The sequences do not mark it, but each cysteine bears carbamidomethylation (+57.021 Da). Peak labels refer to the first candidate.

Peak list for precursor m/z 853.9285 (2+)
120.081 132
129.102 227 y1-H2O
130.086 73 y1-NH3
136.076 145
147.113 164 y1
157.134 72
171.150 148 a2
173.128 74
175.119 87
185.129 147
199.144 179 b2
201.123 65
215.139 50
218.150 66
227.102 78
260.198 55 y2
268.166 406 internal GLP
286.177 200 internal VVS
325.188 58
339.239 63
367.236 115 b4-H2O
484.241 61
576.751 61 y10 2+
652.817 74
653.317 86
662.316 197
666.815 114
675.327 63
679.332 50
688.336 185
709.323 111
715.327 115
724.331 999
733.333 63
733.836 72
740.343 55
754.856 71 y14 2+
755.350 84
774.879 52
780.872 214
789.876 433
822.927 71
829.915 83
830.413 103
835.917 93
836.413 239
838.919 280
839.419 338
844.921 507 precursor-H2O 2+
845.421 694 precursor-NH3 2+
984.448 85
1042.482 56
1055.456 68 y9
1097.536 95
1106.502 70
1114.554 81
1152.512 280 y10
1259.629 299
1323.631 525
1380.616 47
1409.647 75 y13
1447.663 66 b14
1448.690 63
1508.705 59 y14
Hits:
1. VVVSGLPPSGSWQDLK and a calcium ion in place of two protons (+37.947 Da), position not fixed by the fragments | about even, 40%
Measured neutral mass: 1705.842 Da

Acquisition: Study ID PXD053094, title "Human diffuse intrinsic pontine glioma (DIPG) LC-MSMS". Biological source: Homo sapiens. Sample details: material: anti-Flag immunoprecipitate from whole-cell lysate; extract: Flag affinity pull-down, SDS-PAGE gel bands. Protein digestion was performed with trypsin. The fragmentation method was HCD, and the measurements were made on Q Exactive HF.